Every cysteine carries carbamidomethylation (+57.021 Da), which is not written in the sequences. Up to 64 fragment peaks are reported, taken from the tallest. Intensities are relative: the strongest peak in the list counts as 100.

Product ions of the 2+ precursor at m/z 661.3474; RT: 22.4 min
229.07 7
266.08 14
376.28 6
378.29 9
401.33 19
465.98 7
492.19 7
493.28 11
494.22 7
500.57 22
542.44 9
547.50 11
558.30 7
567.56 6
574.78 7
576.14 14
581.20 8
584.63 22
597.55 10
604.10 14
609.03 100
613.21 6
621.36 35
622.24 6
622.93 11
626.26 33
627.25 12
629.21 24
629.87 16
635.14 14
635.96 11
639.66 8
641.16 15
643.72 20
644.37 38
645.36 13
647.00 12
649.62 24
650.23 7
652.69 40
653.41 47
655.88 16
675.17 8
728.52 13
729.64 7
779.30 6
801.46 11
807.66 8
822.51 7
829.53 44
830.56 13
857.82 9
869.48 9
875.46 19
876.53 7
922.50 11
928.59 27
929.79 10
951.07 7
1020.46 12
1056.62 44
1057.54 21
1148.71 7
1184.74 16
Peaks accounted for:
401.33 → y(3)
728.52 → y(6)
829.53 → y(7)
928.59 → y(8)
1056.62 → y(9)
1184.74 → y(10)
266.08 → b(2)
493.28 → b(4)
822.51 → b(7)
376.28 → b(3)-H2O
652.69 → p-H2O++
729.64 → y(6) M+1
830.56 → y(7) M+1
929.79 → y(8) M+1
1057.54 → y(9) M+1
Possible identities:
  HQQVTVEVPER [99%]
Modified residues: none | Chemical formula: C56H92N18O19 | Matched intensity: 28% | Backbone bonds with an ion: 7 of 10 | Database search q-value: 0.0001 | Protein: Stage 0 sporulation protein A homolog (B2M23_14990, A0AAC9W3Y2) | Taxon: Eubacterium limosum

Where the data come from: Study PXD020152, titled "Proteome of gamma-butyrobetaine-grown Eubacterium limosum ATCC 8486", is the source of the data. Sample: Eubacterium limosum. Conditions of this sample: strain: ATCC 8486; genome: CP019962.1; material: cells; treatment: gamma-butyrobetaine as growth substrate; dose: 50 mM; medium: defined anaerobic low salt medium. Digestion: trypsin. Which instrument? Orbitrap Fusion. MS2 resolution: low (0.5 m/z tolerance).